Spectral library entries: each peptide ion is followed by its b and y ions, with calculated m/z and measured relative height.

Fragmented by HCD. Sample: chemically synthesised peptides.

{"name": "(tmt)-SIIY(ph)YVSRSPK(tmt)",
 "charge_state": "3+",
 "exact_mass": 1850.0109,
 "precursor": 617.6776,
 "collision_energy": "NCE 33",
 "mz": [237.168, 280.684, 317.202, 358.734, 376.276, 402.250, 430.286, 451.785, 473.328, 533.316, 543.370, 560.361, 646.336, 654.831, 689.852, 711.373, 738.378, 767.915, 949.463, 1048.532],
 "intensity": [8, 4, 20, 15, 32, 100, 15, 7, 74, 6, 21, 48, 58, 7, 24, 25, 4, 23, 25, 27],
 "ann": ["y2++", "y3++", "b1", "y4++", "y1", "y5++", "b2", "y6++", "y2", "y7++", "b3", "y3", "b8++", "y8++", "b9++", "y9++", "b10++", "y10++", "b5", "b6"]}

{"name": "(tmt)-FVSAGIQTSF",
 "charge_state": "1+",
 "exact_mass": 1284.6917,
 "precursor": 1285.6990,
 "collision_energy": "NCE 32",
 "mz": [253.118, 377.239, 476.307, 482.225, 563.339, 634.376, 691.398, 804.482, 932.540, 1033.588, 1120.620],
 "intensity": [1, 45, 49, 2, 50, 40, 100, 58, 45, 16, 8],
 "ann": ["y2", "b1", "b2", "y4", "b3", "b4", "b5", "b6", "b7", "b8", "b9"]}

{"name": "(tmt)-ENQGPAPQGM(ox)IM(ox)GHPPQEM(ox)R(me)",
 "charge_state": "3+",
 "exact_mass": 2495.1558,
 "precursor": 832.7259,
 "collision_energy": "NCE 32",
 "mz": [189.135, 336.170, 345.666, 359.213, 394.192, 462.721, 465.213, 473.256, 491.232, 564.750, 593.271, 601.314, 621.292, 658.336, 690.324, 694.810, 755.389, 787.377, 826.426, 835.876, 855.401, 903.927, 924.436, 981.457, 1016.483, 1051.537, 1069.482, 1081.004, 1108.558, 1128.492, 1255.594, 1368.678, 1515.713, 1572.735, 1709.794],
 "intensity": [9, 12, 2, 8, 36, 8, 1, 7, 5, 4, 2, 14, 3, 22, 14, 1, 4, 100, 98, 8, 24, 2, 4, 9, 2, 12, 2, 5, 6, 5, 5, 4, 2, 2, 1],
 "ann": ["y1", "y2", "y5++", "b1", "y6++", "y7++", "y3", "b2", "y8++", "y9++", "y4", "b3", "y10++", "b4", "y5", "y11++", "b5", "y6", "b6", "y14++", "b14++", "b15++", "y7", "y8", "b17++", "b8", "y19++", "b18++", "b9", "y9", "b10", "b11", "b12", "b13", "b14"]}

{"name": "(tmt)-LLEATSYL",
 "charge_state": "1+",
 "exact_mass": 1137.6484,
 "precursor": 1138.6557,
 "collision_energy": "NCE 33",
 "mz": [295.165, 343.254, 456.338, 585.381, 656.418, 757.466, 844.498, 1007.561],
 "intensity": [4, 91, 62, 100, 60, 38, 23, 4],
 "ann": ["y2", "b1", "b2", "b3", "b4", "b5", "b6", "b7"]}

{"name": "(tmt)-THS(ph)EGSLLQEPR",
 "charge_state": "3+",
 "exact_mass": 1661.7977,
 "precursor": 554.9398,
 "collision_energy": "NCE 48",
 "mz": [175.119, 234.642, 272.172, 318.141, 331.218, 401.214, 411.173, 468.277, 529.273, 642.357, 755.441, 842.473, 899.495],
 "intensity": [35, 13, 100, 4, 27, 6, 2, 16, 21, 21, 5, 4, 3],
 "ann": ["y1", "b2++", "y2", "b3++", "b1", "y3", "b5++", "b2", "y4", "y5", "y6", "y7", "y8"]}

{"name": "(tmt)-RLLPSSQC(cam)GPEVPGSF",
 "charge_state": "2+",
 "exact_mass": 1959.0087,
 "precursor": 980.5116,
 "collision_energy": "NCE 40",
 "mz": [166.086, 253.118, 310.140, 386.271, 407.193, 499.355, 586.326, 612.439, 614.837, 663.364, 727.885, 777.419, 796.524, 883.556, 1011.615, 1171.646, 1228.667, 1325.720, 1454.762, 1553.831],
 "intensity": [37, 37, 10, 35, 70, 19, 44, 46, 86, 22, 100, 6, 8, 15, 26, 11, 47, 6, 76, 3],
 "ann": ["y1", "y2", "y3", "b1", "y4", "b2", "b8++", "b3", "b9++", "b10++", "b11++", "b12++", "b5", "b6", "b7", "b8", "b9", "b10", "b11", "b12"]}

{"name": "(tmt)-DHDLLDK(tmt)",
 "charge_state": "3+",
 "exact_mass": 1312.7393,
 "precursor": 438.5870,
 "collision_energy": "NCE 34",
 "mz": [241.632, 299.145, 345.197, 355.687, 376.276, 469.743, 482.256, 491.303, 597.283, 604.387, 710.367, 717.471, 832.498],
 "intensity": [42, 100, 20, 19, 36, 2, 13, 58, 35, 34, 7, 6, 2],
 "ann": ["b2++", "b3++", "b1", "b4++", "y1", "b6++", "b2", "y2", "b3", "y3", "b4", "y4", "y5"]}

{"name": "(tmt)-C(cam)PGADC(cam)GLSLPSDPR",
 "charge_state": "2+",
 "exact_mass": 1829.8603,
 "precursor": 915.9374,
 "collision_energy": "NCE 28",
 "mz": [175.119, 272.172, 390.201, 571.283, 615.312, 730.339, 884.484, 1060.475, 1101.536, 1147.507, 1260.591, 1441.674, 1559.703],
 "intensity": [3, 100, 11, 2, 1, 6, 2, 1, 2, 1, 3, 2, 14],
 "ann": ["y1", "y2", "b1", "y5", "b4", "b5", "y8", "b8", "y10", "b9", "b10", "y14", "b13"]}

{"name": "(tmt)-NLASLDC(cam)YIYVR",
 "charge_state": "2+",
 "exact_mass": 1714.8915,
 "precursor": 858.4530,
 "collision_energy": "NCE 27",
 "mz": [175.119, 274.187, 344.213, 437.251, 457.297, 528.334, 615.366, 728.450, 843.477, 873.429, 988.456, 1101.540, 1166.571, 1188.572, 1259.609, 1279.655],
 "intensity": [54, 7, 65, 15, 58, 43, 22, 17, 94, 100, 13, 12, 17, 19, 29, 14],
 "ann": ["y1", "y2", "b1", "y3", "b2", "b3", "b4", "b5", "b6", "y6", "y7", "y8", "b8", "y9", "y10", "b9"]}